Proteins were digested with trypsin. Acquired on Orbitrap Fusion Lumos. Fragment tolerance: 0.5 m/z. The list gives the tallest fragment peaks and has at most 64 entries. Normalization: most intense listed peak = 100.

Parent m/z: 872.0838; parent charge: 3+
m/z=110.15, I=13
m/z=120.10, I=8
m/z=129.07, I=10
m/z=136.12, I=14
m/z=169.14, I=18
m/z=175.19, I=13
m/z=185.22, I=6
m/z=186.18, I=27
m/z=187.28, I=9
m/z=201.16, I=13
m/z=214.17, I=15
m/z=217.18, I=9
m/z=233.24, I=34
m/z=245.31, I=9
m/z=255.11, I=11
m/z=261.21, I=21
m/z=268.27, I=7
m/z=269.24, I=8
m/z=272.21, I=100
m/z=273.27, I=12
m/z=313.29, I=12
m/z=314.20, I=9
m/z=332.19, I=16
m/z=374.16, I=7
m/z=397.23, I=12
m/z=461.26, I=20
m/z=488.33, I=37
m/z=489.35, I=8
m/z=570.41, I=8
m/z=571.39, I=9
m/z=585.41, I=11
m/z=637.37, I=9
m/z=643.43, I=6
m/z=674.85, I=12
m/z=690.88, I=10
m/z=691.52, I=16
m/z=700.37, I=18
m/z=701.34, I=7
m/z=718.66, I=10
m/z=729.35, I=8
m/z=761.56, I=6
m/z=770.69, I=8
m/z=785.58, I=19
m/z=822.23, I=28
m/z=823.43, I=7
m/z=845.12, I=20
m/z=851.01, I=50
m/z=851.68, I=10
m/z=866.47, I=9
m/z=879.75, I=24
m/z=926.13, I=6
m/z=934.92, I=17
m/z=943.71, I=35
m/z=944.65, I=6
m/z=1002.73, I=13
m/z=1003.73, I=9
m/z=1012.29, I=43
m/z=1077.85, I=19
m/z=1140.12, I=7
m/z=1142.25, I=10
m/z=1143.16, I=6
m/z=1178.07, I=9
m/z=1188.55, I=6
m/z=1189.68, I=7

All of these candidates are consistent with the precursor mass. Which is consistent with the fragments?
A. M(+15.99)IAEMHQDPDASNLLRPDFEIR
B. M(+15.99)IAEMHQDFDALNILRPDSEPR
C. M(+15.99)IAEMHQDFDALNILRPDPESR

B

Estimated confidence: firm
Peaks accounted for: imm. H at 110.15 | imm. F at 120.10 | y1 at 175.19 | y3++ at 201.16 | a2 at 233.24 | b2 at 261.21 | y2 at 272.21 | b3 at 332.19 | b4 at 461.26 | y4 at 488.33 | y4 13C at 489.35 | y12++ at 690.88 | y6 at 700.37 | y6 13C at 701.34 | b6 at 729.35 | y20+++ at 785.58 | y14++ at 822.23 | precursor-H2O+++ at 866.47 | y15++ or b15++ at 879.75 | y16++ at 943.71 | y17++ at 1012.29 | y18++ at 1077.85 | y19++ at 1142.25